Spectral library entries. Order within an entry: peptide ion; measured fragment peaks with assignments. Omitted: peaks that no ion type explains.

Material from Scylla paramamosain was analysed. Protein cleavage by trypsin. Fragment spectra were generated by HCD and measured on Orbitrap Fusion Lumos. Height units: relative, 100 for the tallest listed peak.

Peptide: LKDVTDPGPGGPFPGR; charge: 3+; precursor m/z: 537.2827
<peaks>
687.357 100 [y7]
175.119 93 [y1]
329.193 57 [y3]
573.315 53 [y5]
630.336 43 [y6]
784.410 40 [y8]
120.081 33 [immonium F]
312.167 29 [y3-NH3]
841.431 23 [y9]
392.709 22 [y8++]
826.431 22 [b8]
212.103 20 [int(GPG)]
476.262 19 [y4]
672.358 18 [b6]
158.092 17 [y1-NH3]
357.213 12 [b3]
</peaks>
Certainty: 98%